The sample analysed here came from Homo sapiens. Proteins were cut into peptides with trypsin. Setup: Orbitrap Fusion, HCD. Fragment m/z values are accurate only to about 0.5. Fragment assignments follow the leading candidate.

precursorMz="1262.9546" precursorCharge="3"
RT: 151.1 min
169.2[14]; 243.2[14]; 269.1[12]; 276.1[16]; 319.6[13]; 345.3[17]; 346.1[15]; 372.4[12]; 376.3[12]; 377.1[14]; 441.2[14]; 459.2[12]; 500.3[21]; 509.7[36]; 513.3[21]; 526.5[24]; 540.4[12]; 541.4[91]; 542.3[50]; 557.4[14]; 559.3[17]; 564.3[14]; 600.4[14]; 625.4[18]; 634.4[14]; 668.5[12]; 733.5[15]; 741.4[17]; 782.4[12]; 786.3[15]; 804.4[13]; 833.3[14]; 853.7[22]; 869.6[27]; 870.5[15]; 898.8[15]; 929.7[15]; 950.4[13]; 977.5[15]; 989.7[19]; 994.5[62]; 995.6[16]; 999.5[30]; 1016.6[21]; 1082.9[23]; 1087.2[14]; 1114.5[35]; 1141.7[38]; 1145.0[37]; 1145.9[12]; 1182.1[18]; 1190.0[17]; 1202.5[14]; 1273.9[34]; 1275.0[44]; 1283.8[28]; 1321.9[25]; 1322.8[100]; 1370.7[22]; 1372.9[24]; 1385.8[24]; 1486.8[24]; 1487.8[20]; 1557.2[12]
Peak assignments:
- 376.3: y1
- 668.5: y3
- 994.5: y6
- 1141.7: y7
- 1385.8: y9
- 345.3: b1
- 541.4: b3
- 782.4: b6
- 929.7: b7
- 1016.6: b8
- 1273.9: b11
- 1372.9: b12
- 977.5: y6-NH3
- 513.3: a3
- 995.6: y6 M+1
Proposed peptide: (tmt)-DPVPSGFSAGEVLIPLADEYDPM(ox)FPNDYEK(tmt) 0.99
Mods: a TMT 6/10/11-plex tag on the N-terminus, oxidation on M23 and a TMT 6/10/11-plex tag on K30
Elemental formula: C167[13C]8H258N34[15N]2O55S
Precursor error: -0.2 ppm
Cleavages seen: 12 of 29
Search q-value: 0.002
Source protein: Splicing factor 45 (RBM17, Q96I25)
Protein's organism: Homo sapiens
Observed mass: 3785.842 Da
Residues the ladder does not order: P2-V3, P4-G6, A9-E11, L13-D21, P22-M23, P25-D27, Y28-E29